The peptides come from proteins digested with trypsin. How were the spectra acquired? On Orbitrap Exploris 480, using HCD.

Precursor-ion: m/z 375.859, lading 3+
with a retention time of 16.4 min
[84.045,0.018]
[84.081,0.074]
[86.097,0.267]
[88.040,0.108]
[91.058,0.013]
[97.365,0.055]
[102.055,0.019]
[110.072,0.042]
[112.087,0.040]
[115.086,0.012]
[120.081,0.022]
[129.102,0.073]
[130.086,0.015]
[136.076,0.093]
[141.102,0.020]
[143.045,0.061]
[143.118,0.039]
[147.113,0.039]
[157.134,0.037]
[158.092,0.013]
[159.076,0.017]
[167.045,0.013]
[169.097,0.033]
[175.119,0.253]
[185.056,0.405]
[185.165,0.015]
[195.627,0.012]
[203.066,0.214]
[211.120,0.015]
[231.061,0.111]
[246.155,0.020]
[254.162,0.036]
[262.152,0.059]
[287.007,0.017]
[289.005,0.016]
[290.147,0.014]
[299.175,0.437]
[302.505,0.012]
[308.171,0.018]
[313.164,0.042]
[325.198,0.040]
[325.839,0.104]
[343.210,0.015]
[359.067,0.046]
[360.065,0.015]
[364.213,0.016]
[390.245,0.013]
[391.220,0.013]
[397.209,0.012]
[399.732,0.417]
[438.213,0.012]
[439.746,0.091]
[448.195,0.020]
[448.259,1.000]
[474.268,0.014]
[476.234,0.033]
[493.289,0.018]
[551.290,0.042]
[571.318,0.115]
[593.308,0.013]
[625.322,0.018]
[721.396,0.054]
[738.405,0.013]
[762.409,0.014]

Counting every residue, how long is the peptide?
Residues: 10.

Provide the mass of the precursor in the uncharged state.
The calculation (m/z − 1.00728) × 3 returns 1124.555 Da.

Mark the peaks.
- 175.119: y(1)
- 290.147: y(2)
- 474.268: y(4)
- 571.318: y(5)
- 364.213: y(6)^2
- 399.732: y(7)^2
- 448.259: y(8)^2
- 299.175: y(8)^3
- 231.061: b(2)
- 476.234: b(9)^2
- 158.092: y(1)-NH3
- 391.220: y(7)-NH3^2
- 439.746: y(8)-NH3^2
- 88.040: a(1)
- 203.066: a(2)
- 141.102: int PA-CO
- 169.097: int PA
- 254.162: int RP
- 325.198: int PAR
- 397.209: int PALD
- 493.289: int PARPA
- 86.097: immonium L/I
- 112.087: immonium R-NH3

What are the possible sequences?
DDPARPALDR [99%]